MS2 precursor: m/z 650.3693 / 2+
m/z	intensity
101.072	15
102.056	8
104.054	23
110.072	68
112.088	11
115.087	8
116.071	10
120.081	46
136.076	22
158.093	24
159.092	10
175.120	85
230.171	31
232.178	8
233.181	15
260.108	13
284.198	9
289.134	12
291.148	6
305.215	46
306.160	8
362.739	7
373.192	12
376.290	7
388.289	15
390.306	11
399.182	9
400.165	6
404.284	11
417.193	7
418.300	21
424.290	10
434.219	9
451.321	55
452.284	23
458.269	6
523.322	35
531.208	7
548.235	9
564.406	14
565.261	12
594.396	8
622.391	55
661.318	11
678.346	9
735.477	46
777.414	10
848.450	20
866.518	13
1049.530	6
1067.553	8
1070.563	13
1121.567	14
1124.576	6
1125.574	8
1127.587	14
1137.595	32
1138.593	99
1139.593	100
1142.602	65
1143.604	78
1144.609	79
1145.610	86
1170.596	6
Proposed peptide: [TMTpro]-FAVLMQMR 0.99
Modified residues: a TMTpro tag on the N-terminus; Molecular formula: C52[13C]7H99N13[15N]2O13S2; Bonds covered: 7 of 7; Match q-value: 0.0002; Protein's organism: Mus musculus; Order taken from the database: none
Matched peaks:
* 101.072 = imm. Q
* 104.054 = imm. M
* 112.088 = imm. R-17
* 120.081 = imm. F
* 158.093 = y1-17
* 175.120 = y1
* 284.198 = internal AVL
* 289.134 = y2-17
* 305.215 = whole tag
* 306.160 = y2
* 373.192 = internal LMQ
* 417.193 = y3-17
* 424.290 = a1
* 434.219 = y3
* 452.284 = b1
* 523.322 = b2
* 548.235 = y4-17
* 565.261 = y4
* 594.396 = a3
* 622.391 = b3
* 661.318 = y5-17
* 678.346 = y5
* 735.477 = b4
* 777.414 = y6
* 848.450 = y7
* 866.518 = b5

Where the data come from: Derived from Mus musculus. Conditions of this sample: run type: fraction series; material: liver; fraction: 22. Peptides were produced with trypsin as the protease. Instrument: Orbitrap Exploris 480; fragmentation: HCD.